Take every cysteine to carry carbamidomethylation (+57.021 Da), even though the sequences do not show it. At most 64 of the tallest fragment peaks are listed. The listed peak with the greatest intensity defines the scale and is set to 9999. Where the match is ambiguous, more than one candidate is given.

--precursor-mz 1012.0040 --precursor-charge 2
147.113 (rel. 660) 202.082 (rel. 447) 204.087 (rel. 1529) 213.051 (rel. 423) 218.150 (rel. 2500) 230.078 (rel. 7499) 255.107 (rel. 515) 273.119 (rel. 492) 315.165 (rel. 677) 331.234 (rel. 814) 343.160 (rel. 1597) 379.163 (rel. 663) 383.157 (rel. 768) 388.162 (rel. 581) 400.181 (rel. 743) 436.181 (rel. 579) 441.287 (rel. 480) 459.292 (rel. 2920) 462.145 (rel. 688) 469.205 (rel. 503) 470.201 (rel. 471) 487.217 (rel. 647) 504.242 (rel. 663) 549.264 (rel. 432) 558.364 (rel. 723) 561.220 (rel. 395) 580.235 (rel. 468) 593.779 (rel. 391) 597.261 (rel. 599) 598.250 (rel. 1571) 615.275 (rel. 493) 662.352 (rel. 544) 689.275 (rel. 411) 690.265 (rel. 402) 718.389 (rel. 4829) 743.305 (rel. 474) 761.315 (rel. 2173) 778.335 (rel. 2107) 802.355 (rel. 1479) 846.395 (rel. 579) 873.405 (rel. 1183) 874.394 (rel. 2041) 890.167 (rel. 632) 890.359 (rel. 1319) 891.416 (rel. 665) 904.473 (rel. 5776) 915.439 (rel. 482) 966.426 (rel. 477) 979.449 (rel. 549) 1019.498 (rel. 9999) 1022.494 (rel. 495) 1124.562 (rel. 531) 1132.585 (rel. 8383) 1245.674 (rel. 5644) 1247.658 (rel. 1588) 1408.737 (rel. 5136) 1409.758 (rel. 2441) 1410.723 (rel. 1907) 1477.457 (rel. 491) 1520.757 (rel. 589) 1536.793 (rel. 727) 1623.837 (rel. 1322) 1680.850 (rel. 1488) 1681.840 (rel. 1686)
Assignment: DNIGSQYLLN[+0.9840]WCVQIAK - firm, 99%
Modified residues: deamidation on N10
Mass error: +2.7 ppm
Share of listed intensity explained: 79%
Cleavages seen: 15 of 16
Taxon: Homo sapiens
Order taken from the database: D1-N2
Peak assignments:
147.113 (rel. 660) [y1] 202.082 (rel. 447) [a2] 204.087 (rel. 1529) [none] 213.051 (rel. 423) [b2-NH3] 218.150 (rel. 2500) [y2] 230.078 (rel. 7499) [b2] 255.107 (rel. 515) [internal GSQ-H2O] 273.119 (rel. 492) [internal GSQ] 315.165 (rel. 677) [a3] 331.234 (rel. 814) [y3] 343.160 (rel. 1597) [b3] 379.163 (rel. 663) [internal SQY] 383.157 (rel. 768) [b4-NH3] 388.162 (rel. 581) [none] 400.181 (rel. 743) [b4] 436.181 (rel. 579) [internal GSQY] 441.287 (rel. 480) [none] 459.292 (rel. 2920) [y4] 462.145 (rel. 688) [internal N[+0.9840]WC] 469.205 (rel. 503) [b5-H2O] 470.201 (rel. 471) [none] 487.217 (rel. 647) [b5] 504.242 (rel. 663) [none] 549.264 (rel. 432) [none] 558.364 (rel. 723) [y5] 561.220 (rel. 395) [none] 580.235 (rel. 468) [none] 593.779 (rel. 391) [none] 597.261 (rel. 599) [b6-H2O] 598.250 (rel. 1571) [b6-NH3] 615.275 (rel. 493) [b6] 662.352 (rel. 544) [none] 689.275 (rel. 411) [none] 690.265 (rel. 402) [none] 718.389 (rel. 4829) [y6] 743.305 (rel. 474) [none] 761.315 (rel. 2173) [b7-NH3] 778.335 (rel. 2107) [b7] 802.355 (rel. 1479) [none] 846.395 (rel. 579) [none] 873.405 (rel. 1183) [b8-H2O] 874.394 (rel. 2041) [b8-NH3] 890.167 (rel. 632) [none] 890.359 (rel. 1319) [none] 891.416 (rel. 665) [b8] 904.473 (rel. 5776) [y7] 915.439 (rel. 482) [none] 966.426 (rel. 477) [none] 979.449 (rel. 549) [none] 1019.498 (rel. 9999) [y8] 1022.494 (rel. 495) [none] 1124.562 (rel. 531) [none] 1132.585 (rel. 8383) [y9] 1245.674 (rel. 5644) [y10] 1247.658 (rel. 1588) [none] 1408.737 (rel. 5136) [y11] 1409.758 (rel. 2441) [none] 1410.723 (rel. 1907) [none] 1477.457 (rel. 491) [none] 1520.757 (rel. 589) [none] 1536.793 (rel. 727) [y12] 1623.837 (rel. 1322) [y13] 1680.850 (rel. 1488) [y14] 1681.840 (rel. 1686) [y14 13C]

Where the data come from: Sample species: Homo sapiens. Sample details: material: cells; extract: EGFR immunoprecipitate; method: AP-MS, Q Exactive. Digestion: trypsin. Fragmentation was done with HCD.